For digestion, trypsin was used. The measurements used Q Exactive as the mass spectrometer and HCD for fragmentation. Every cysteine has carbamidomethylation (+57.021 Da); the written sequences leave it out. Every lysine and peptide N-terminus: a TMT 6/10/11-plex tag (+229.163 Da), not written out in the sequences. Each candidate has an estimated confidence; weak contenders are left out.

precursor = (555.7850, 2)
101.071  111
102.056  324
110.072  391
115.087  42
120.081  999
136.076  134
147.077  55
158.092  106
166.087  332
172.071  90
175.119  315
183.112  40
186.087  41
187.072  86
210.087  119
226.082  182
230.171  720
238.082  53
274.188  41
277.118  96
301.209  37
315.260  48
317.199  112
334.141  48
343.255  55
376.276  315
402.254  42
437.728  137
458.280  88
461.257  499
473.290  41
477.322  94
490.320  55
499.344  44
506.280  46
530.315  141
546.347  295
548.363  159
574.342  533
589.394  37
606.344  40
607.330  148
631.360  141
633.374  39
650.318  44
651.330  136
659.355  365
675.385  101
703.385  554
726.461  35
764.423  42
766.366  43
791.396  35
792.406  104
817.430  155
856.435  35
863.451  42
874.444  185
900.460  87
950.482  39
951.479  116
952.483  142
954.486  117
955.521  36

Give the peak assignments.
mz,ion
166.09,y1 +F
650.32,y6
317.20,b1 +S
461.26,b3 +SG
574.34,b4 +I
703.39,b5 +E
817.43,b6 +N
874.44,b7 +G
856.44,b7-H2O
546.35,a4
675.39,a5
102.06,Imm-E
120.08,Imm-F
230.17,intact tag

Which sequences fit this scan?
SSGIENGAF [high, 99%]

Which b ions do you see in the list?
b1, b3, b4, b5, b6 and b7.

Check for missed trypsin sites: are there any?
Zero.